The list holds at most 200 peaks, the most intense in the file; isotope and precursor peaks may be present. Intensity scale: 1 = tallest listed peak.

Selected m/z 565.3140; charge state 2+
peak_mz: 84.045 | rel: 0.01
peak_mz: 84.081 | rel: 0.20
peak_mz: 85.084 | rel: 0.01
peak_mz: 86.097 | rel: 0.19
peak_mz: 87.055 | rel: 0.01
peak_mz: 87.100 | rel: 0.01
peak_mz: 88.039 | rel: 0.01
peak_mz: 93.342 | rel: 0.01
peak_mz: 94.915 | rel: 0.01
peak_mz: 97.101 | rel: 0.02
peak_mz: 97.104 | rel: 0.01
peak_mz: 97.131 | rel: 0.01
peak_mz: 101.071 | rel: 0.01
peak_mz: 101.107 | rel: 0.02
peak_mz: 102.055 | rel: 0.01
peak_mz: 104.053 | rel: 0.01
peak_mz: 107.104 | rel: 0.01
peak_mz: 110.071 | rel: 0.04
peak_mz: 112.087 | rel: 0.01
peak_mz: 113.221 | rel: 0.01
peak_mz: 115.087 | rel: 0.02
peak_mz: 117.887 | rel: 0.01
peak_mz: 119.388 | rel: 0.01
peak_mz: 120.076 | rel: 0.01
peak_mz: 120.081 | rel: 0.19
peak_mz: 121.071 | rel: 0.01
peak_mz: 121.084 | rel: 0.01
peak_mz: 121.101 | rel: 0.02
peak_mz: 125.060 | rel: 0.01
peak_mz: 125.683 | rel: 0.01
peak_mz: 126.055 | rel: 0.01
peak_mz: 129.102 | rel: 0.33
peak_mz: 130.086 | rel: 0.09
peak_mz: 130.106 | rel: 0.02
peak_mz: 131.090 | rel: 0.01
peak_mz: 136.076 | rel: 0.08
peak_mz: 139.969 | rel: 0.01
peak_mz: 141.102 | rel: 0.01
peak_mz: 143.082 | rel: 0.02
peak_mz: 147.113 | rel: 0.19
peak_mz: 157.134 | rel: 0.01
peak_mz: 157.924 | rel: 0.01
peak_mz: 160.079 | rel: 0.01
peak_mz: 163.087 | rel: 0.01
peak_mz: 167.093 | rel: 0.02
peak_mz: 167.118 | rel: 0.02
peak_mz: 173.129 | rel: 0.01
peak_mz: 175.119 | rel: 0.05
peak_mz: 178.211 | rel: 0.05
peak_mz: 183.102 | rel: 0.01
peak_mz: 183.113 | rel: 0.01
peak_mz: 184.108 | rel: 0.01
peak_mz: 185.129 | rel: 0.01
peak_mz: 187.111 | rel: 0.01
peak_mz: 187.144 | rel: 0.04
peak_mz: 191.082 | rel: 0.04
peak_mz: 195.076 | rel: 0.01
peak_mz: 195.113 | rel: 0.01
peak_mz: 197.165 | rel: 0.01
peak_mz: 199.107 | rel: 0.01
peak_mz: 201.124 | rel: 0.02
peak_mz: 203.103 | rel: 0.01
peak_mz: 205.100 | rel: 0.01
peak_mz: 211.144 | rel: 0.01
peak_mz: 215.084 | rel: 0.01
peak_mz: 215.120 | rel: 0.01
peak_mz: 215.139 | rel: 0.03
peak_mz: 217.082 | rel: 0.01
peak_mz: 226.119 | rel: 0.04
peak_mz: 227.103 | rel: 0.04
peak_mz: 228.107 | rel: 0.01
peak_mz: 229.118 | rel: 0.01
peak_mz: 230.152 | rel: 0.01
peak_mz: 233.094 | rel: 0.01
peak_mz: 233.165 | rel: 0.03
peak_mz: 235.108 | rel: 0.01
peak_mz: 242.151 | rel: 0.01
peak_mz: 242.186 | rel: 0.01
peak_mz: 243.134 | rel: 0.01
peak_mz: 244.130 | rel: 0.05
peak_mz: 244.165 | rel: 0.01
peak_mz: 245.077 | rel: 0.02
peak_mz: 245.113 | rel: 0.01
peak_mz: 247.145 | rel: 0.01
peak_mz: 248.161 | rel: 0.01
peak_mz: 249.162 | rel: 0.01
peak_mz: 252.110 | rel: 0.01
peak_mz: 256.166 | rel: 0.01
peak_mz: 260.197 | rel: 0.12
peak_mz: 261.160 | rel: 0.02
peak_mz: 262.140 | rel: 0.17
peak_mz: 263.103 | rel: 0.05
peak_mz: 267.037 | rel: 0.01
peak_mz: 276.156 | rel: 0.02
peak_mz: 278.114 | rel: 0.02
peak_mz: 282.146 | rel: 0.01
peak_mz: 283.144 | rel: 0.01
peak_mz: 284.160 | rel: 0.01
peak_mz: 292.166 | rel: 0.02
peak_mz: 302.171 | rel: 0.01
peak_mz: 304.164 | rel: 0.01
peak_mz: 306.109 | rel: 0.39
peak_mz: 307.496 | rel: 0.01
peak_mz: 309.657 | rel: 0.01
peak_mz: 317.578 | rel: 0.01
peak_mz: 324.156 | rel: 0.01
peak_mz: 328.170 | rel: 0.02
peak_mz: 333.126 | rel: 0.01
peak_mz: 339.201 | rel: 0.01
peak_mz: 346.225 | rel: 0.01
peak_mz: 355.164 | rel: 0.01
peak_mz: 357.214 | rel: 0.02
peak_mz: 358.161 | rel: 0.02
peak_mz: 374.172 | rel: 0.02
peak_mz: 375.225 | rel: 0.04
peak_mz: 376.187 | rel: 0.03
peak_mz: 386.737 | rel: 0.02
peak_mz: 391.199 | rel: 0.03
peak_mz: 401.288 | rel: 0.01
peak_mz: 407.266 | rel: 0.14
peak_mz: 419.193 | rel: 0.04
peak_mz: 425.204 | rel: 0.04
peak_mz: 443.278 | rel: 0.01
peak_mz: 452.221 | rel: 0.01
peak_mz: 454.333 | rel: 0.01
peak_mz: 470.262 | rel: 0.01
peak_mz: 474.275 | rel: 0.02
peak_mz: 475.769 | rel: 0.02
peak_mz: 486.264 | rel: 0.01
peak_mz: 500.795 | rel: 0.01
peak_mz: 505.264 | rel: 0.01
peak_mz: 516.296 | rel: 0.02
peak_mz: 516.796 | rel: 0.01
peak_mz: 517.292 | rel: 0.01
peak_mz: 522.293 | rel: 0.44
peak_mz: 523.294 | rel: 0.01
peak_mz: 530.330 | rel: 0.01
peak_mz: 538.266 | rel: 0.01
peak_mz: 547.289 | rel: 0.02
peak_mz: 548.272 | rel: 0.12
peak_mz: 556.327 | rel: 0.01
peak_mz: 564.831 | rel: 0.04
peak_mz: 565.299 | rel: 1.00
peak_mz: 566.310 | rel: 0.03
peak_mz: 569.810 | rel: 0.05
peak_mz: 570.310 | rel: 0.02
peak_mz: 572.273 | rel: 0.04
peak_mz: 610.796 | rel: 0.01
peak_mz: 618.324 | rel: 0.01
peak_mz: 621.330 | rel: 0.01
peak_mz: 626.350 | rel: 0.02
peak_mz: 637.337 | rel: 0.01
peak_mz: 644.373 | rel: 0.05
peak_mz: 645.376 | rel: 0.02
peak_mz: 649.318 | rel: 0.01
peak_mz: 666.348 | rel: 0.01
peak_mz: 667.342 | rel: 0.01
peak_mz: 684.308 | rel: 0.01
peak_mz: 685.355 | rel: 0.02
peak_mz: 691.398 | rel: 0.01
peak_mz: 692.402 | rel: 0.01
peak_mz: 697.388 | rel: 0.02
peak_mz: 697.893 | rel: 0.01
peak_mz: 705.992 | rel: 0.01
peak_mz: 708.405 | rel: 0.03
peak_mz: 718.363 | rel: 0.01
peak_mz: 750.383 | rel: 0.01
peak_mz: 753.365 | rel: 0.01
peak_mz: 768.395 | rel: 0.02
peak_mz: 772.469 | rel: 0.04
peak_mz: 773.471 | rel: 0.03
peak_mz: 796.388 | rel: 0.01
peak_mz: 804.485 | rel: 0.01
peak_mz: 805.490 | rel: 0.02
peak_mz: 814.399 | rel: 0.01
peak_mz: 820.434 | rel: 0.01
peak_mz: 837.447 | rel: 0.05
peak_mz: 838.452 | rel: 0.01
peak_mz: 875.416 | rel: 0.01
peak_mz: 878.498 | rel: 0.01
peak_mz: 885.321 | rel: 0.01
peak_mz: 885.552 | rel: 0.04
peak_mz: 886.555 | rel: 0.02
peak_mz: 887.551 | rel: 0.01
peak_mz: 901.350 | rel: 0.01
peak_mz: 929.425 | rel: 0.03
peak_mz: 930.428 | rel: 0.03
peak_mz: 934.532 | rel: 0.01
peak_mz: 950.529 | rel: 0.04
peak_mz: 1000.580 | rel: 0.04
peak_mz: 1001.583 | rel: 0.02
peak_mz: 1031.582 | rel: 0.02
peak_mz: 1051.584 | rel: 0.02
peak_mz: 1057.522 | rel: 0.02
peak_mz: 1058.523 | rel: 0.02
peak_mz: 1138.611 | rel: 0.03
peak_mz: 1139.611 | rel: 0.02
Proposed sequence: not identified

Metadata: Taxon: Borreliella burgdorferi. The sample: run type: fraction series; strain: B31-5A4; extract: total proteome, high pH reversed-phase fractionation; fraction: fraction 5.